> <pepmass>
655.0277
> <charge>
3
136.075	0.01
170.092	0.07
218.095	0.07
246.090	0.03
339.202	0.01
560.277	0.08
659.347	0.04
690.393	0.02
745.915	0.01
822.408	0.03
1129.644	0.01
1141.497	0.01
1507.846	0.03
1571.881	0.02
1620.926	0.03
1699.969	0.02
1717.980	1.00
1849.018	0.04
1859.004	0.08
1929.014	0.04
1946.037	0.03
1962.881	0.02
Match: NMPLQHLLEQIKELEK (prob. 90%)
Intensity explained: 77%
Bond coverage: 7 of 15
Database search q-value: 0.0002
Organism: Mus musculus
Observed mass: 1962.061 Da
Order not shown by the fragments: H6-L7, L8-I11, K12-K16
Ions assigned: 1717.980 -> y14 | 218.095 -> a2 | 659.347 -> b11^2 | 1849.018 -> y15 | 1507.846 -> y12 | 246.090 -> b2 | 1620.926 -> y13 | 690.393 -> y11^2 | 1699.969 -> y14-H2O | 1129.644 -> y9 | 745.915 -> y12-NH3^2 | 339.202 -> PLQ internal

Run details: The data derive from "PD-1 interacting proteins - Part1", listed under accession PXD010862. Taxon: Mus musculus. The study identifies proteins interacting with the coinhibitory receptor PD-1 in primary mouse CD4+ effector T cells by affinity purification of endogenously Twin-Strep-tagged PD-1 followed by mass spectrometry. Cells from PD-1-OST knock-in mice and from wild-type control mice were left unstimulated or treated with pervanadate for 2, 5 or 15 min, in three independent biological replicates. The sample: material: CD4+ effector T cells; extract: Strep-Tactin affinity purification of PD-1 complexes. The digest was prepared with trypsin. Instrument for these spectra: Orbitrap Fusion Lumos. Charge deconvolution was applied to those fragments whose charge was readable.